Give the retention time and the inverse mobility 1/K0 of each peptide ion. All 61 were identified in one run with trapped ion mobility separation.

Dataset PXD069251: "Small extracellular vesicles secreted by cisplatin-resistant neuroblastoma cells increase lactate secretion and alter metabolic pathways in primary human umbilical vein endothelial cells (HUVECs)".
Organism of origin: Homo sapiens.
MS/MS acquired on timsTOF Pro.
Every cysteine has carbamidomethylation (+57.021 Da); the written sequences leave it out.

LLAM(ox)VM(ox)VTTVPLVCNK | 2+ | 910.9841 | 39.9 min | 1.133
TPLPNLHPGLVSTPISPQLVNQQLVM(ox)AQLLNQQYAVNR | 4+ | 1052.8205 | 51.5 min | 1.240
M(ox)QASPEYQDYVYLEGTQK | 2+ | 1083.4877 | 32.3 min | 1.186
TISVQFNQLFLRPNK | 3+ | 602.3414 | 40.8 min | 0.849
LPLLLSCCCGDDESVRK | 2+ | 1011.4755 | 30.9 min | 1.228
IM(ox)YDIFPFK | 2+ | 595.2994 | 44.8 min | 0.930
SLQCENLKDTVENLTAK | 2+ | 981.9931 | 31.7 min | 1.190
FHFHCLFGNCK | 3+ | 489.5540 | 25.0 min | 0.767
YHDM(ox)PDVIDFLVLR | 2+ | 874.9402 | 48.3 min | 1.090
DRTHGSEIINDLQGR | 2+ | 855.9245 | 20.4 min | 1.066
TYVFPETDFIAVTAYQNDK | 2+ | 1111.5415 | 48.7 min | 1.234
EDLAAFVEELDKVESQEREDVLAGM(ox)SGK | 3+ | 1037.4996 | 51.6 min | 1.110
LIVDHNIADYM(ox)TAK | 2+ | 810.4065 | 24.6 min | 1.062
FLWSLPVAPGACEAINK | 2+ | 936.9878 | 49.1 min | 1.132
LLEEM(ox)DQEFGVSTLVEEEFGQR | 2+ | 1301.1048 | 51.6 min | 1.316
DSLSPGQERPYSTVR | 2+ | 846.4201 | 17.3 min | 1.060
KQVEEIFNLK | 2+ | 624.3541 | 26.5 min | 0.956
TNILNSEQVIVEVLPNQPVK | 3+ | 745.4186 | 47.6 min | 0.976
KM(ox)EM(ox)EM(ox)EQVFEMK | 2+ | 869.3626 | 19.2 min | 1.085
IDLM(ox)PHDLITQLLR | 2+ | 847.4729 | 50.2 min | 1.112
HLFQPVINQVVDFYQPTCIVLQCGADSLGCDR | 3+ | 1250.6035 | 55.7 min | 1.131
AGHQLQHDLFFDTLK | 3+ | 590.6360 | 31.3 min | 0.854
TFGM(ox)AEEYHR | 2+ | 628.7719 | 11.8 min | 0.935
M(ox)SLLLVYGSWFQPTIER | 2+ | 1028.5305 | 55.7 min | 1.199
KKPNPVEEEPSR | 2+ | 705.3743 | 7.8 min | 0.953
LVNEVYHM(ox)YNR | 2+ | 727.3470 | 16.7 min | 0.996
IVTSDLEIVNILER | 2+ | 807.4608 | 51.0 min | 1.075
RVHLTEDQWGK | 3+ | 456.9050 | 13.5 min | 0.776
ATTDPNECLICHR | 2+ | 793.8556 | 16.0 min | 1.027
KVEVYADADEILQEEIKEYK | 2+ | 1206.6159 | 41.8 min | 1.348
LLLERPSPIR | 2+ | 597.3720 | 23.4 min | 0.933
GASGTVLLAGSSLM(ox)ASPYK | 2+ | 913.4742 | 34.5 min | 1.238
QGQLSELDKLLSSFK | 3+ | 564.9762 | 49.3 min | 0.868
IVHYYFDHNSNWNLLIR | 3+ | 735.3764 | 38.7 min | 0.929
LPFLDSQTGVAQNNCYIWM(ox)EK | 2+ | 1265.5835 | 45.0 min | 1.288
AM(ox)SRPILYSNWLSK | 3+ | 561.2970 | 32.6 min | 0.820
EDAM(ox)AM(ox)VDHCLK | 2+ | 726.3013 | 14.0 min | 1.015
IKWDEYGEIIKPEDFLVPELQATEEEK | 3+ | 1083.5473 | 51.6 min | 1.080
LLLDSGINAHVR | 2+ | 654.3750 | 26.6 min | 1.005
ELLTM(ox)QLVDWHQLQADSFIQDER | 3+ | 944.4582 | 49.2 min | 1.006
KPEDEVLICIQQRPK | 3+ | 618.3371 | 23.4 min | 0.884
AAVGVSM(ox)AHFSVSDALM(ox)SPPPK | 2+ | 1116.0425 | 31.7 min | 1.294
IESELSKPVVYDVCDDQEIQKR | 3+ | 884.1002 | 26.7 min | 0.997
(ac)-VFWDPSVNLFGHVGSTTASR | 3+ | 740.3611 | 55.1 min | 0.912
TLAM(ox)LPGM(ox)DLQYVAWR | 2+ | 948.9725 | 44.7 min | 1.147
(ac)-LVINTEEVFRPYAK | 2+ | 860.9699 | 44.7 min | 1.142
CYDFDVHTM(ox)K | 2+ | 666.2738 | 17.3 min | 0.987
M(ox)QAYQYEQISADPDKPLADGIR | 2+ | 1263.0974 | 31.0 min | 1.273
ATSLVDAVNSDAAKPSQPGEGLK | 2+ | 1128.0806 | 26.5 min | 1.282
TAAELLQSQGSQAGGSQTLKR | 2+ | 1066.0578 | 19.7 min | 1.237
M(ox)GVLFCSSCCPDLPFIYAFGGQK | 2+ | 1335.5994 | 56.1 min | 1.346
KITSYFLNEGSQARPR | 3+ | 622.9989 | 21.0 min | 0.907
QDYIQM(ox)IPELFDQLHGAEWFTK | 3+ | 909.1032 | 56.5 min | 1.062
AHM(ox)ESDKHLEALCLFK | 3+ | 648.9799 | 25.1 min | 0.887
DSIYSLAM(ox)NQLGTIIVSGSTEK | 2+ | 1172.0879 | 51.1 min | 1.251
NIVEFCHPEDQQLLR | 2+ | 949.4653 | 31.5 min | 1.149
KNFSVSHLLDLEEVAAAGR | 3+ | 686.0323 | 39.7 min | 0.919
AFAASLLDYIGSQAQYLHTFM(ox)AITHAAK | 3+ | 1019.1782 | 57.2 min | 1.168
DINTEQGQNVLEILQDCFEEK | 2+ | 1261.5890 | 57.2 min | 1.291
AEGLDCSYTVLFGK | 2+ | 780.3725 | 40.5 min | 1.052
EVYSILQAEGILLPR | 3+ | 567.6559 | 53.2 min | 0.888